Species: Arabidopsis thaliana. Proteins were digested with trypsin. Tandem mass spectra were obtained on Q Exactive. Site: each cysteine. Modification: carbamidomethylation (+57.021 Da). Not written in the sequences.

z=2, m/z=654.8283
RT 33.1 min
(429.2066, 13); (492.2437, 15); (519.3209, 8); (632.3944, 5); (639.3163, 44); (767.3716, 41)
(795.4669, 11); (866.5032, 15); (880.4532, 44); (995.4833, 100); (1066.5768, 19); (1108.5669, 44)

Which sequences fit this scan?
AEIDLQFESTR - 0.99

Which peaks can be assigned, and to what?
492.2437: y4 | 639.3163: y5 | 767.3716: y6 | 880.4532: y7 | 995.4833: y8 | 1108.5669: y9